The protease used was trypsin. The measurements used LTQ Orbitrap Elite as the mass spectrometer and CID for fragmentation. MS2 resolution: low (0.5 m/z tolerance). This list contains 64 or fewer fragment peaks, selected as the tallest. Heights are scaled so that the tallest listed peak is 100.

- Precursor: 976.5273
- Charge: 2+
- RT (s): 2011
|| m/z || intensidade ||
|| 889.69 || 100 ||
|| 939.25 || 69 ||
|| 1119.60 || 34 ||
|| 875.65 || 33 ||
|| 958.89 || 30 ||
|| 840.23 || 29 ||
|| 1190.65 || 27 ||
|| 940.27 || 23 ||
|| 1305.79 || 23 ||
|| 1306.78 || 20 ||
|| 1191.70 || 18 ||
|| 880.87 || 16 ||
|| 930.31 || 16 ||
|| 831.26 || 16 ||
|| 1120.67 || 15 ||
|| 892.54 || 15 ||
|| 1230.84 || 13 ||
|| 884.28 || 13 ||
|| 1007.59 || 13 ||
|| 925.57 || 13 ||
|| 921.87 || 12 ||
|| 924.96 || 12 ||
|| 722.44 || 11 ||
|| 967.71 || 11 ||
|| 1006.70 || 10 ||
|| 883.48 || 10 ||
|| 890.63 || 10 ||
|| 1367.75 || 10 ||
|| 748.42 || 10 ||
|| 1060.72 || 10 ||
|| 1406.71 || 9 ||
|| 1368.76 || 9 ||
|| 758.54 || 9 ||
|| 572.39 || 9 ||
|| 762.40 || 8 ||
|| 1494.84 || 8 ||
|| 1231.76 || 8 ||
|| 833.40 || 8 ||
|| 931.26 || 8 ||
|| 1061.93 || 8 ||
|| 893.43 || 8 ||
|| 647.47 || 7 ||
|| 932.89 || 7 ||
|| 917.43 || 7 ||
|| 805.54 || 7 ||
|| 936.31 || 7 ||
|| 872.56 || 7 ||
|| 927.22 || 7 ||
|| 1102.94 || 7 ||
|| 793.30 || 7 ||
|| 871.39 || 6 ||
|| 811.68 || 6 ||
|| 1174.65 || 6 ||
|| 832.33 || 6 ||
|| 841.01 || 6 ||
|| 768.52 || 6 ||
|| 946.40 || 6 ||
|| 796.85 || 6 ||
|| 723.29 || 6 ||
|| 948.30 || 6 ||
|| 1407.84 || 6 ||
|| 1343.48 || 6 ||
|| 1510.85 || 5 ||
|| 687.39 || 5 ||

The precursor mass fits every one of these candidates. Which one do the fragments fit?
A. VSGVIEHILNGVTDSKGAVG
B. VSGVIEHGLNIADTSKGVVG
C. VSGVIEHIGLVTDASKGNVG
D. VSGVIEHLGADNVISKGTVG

Option B, VSGVIEHGLNIADTSKGVVG. In terms of matched b and y ions, the counts are 13 for A, 22 for B, 12 for C and 11 for D.

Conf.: 99%
Ion assignments: y7 = 647.47; y8 = 762.40; y9 = 833.40; y10 = 946.40; y11 = 1060.72; y13 = 1230.84; y14 = 1367.75; y16^2 = 805.54; y18^2 = 883.48; y19^2 = 927.22; b7 = 722.44; b9 = 892.54; b10 = 1006.70; b11 = 1119.60; b12 = 1190.65; b13 = 1305.79; b14 = 1406.71; b17^2 = 840.23; b18^2 = 889.69; b19^2 = 939.25; parent-H2O^2 = 967.71; b7 iso1 = 723.29; b9 iso1 = 893.43; b11 iso1 = 1120.67; b12 iso1 = 1191.70; y13 iso1 = 1231.76; b13 iso1 = 1306.78; y14 iso1 = 1368.76; b14 iso1 = 1407.84